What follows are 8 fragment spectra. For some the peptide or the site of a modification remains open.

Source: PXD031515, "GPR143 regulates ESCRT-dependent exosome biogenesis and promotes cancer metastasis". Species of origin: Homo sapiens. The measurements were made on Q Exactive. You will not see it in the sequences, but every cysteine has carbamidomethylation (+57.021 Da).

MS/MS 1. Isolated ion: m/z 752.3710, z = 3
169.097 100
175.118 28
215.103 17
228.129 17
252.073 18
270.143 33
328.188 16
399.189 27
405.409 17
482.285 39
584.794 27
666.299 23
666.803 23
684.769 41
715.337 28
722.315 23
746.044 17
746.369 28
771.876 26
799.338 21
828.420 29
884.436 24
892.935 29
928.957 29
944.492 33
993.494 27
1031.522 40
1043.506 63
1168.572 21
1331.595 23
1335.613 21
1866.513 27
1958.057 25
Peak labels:
175.118: y1
482.285: y4
944.492: y8
1031.522: y9
1168.572: y10
584.794: y10 2+
715.337: y12 2+
771.876: y13 2+
828.420: y14 2+
892.935: y15 2+
1043.506: y18 2+
169.097: b2
270.143: b3
399.189: b4
884.436: y15-NH3 2+
746.044: precursor-H2O 3+
746.369: precursor-NH3 3+
Suggested sequence: PATEAELLTCHSAEYVGHLR via the M+1 peak (prob. 99%)
Chemical formula: C97H152N28O32S
Taxon: Homo sapiens

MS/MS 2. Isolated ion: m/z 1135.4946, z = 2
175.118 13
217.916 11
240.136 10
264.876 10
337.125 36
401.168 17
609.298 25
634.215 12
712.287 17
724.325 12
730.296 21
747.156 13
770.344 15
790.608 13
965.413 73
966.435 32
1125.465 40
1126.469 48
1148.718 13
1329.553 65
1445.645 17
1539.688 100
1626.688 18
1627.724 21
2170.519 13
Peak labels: none made
Suggested sequence: unknown

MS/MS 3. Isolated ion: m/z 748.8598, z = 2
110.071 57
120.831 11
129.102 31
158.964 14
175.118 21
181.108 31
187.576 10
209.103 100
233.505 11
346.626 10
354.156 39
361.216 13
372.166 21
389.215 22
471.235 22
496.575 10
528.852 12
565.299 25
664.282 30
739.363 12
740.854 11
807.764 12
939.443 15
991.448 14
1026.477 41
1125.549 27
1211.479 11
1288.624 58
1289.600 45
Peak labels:
175.118: y1
664.282: y5
939.443: y7
1026.477: y8
1125.549: y9
1288.624: y10
209.103: b2
372.166: b3
471.235: b4
354.156: b3-H2O
181.108: a2
110.071: imm. H
Suggested sequence: HAYVSFKPCMTR (prob. 99%)
Chemical formula: C66H101N19O17S2
Error: -0.9 ppm
Taxon: Homo sapiens

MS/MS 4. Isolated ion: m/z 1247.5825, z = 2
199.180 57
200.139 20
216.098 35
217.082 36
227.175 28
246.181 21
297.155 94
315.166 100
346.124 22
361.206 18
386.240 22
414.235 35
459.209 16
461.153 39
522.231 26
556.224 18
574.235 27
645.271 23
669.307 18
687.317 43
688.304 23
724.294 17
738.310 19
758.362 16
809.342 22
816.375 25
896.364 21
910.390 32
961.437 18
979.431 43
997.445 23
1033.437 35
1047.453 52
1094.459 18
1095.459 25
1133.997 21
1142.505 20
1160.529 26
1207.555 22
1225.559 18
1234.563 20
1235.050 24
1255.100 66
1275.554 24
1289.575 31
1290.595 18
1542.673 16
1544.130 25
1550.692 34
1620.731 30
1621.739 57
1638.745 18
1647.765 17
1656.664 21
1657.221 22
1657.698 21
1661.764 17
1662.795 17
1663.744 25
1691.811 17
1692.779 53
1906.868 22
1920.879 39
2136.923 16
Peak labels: none made
Suggested sequence: unassigned

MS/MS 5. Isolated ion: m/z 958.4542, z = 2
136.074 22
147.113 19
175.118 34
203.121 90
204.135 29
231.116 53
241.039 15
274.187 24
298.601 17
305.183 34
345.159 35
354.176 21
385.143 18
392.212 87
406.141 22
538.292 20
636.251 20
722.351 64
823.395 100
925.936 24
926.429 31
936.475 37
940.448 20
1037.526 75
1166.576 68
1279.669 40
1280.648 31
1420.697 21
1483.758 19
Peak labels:
147.113: y1
204.135: y2
305.183: y3
392.212: y4
722.351: y7
823.395: y8
936.475: y9
1037.526: y10
1166.576: y11
1279.669: y12
231.116: b2
345.159: b3
636.251: b6
203.121: a2
406.141: internal NSGM(+15.99)
Suggested sequence: MVNSGM(+15.99)LETITGCISTGK via the M+1 peak (prob. 99%)
Chemical formula: C77H135N21O29S3
Taxon: Homo sapiens

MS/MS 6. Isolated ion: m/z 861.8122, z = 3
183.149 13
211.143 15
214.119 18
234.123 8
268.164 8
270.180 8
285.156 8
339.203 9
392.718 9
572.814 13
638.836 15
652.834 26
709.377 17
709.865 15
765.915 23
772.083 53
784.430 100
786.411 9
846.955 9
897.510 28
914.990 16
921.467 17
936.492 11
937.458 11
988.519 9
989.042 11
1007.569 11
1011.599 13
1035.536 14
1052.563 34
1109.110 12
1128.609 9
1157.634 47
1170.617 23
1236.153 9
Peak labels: none made
Suggested sequence: unknown

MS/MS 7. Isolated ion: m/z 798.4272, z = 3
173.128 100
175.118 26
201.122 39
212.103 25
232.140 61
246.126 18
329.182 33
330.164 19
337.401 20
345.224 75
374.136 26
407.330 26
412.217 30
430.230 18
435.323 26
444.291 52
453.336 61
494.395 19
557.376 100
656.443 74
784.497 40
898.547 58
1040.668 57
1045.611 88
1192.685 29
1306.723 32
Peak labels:
175.118: y1
232.140: y2
345.224: y3
444.291: y4
557.376: y5
656.443: y6
784.497: y7
898.547: y8
1045.611: y9
1192.685: y10
1306.723: y11
201.122: b2
329.182: b3
430.230: b4
412.217: b4-H2O
173.128: a2
Suggested sequence: TVQTIEACIANFFNQVLVLGR (prob. 99%)
Chemical formula: C107H173N29O31S
Error: +1.0 ppm
Taxon: Homo sapiens

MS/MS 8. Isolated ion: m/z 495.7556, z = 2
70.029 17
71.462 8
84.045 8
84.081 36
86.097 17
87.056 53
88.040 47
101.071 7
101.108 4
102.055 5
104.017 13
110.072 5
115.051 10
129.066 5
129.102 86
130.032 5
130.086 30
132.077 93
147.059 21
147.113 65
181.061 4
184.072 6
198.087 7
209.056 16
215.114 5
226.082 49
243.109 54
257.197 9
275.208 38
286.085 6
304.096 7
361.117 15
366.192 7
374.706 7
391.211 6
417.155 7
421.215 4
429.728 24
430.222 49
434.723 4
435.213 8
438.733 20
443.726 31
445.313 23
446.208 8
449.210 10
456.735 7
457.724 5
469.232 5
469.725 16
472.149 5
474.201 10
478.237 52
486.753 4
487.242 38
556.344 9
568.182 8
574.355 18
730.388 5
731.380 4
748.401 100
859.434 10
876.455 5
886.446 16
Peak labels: none made
Suggested sequence: unidentified